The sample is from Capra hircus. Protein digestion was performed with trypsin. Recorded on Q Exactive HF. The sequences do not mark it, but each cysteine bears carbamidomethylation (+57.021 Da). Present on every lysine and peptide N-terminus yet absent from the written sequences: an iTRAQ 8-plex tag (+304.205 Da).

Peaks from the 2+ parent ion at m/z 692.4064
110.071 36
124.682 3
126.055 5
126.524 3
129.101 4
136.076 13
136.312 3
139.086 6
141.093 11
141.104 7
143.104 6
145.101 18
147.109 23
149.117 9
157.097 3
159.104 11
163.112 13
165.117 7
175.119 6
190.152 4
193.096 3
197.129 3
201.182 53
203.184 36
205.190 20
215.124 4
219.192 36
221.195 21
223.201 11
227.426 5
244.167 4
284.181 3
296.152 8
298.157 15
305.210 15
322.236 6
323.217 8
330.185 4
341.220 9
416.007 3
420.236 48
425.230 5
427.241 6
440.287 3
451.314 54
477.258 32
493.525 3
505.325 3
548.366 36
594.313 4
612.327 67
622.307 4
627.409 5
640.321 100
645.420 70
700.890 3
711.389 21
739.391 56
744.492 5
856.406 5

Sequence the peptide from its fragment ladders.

The neutral mass is 1382.798 Da for the 2+ precursor at m/z 692.4064.

y ladder, read from the C-terminal end, beginning with water plus a proton (19.018):
y1 451.314: +432.296 = K(+304.21)
y2 548.366: +97.052 = P
y3 645.420: +97.054 = P
y4 744.492: +99.072 = V
Subtracting the last y ion from MH+: 639.31 = an unread stretch

b ions, from the N-terminus, starting at a proton (1.007):
b1 420.236: +419.229 = D with the terminal +304.21
b2 477.258: +57.022 = G
b3 640.321: +163.063 = Y
b4 739.391: +99.070 = V
From the last b ion to the whole peptide (MH+ - H2O): 626.40 = an unread stretch

Peptide: DGYVPPK | calculated mass: 1382.802 Da.

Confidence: very strong, 99%
Identified fragments:
451.31	y1 +K
548.37	y2 +P
645.42	y3 +P
744.49	y4 +V
420.24	b1 +D
477.26	b2 +G
640.32	b3 +Y
739.39	b4 +V
627.41	y3-H2O
622.31	b3-H2O
612.33	a3
711.39	a4
197.13	int. VP
136.08	immonium Y
305.21	intact tag